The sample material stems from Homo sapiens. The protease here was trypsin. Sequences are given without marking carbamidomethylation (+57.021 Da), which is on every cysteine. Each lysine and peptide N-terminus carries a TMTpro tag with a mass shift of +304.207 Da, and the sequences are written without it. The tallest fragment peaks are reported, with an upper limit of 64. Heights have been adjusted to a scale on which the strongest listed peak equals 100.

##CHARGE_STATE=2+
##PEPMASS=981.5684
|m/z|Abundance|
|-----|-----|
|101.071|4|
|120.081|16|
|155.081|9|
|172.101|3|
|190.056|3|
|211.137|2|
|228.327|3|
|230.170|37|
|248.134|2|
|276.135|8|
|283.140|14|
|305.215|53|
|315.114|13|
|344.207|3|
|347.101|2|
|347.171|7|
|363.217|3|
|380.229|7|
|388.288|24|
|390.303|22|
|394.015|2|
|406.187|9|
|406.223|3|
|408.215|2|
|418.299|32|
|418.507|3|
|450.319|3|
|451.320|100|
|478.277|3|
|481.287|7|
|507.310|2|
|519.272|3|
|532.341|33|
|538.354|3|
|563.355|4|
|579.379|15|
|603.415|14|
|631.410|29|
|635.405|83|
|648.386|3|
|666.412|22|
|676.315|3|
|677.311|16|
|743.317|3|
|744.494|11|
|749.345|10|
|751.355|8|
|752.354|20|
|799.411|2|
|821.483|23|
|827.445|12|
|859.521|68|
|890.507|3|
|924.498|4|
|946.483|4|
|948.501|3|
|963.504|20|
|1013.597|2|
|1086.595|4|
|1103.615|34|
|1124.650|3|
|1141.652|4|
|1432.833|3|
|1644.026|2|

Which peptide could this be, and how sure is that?
INVLDPGQWPSK - 0.99

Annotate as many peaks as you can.
451.320 y1; 635.405 y3; 859.521 b5; 305.215 intact tag; 1103.615 y7; 532.341 b2; 418.299 b1; 631.410 b3; 821.483 y4; 390.303 a1; 283.140 internal-PGQ; 603.415 a3; 744.494 b4; 155.081 internal-PG; 1141.652 b8; 101.071 Imm-Q; 1086.595 y7-NH3; 538.354 y2; 1013.597 b7

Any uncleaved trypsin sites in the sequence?
None present.

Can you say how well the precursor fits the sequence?
The mass error is -0.5 ppm, as the calculated m/z is 981.5688.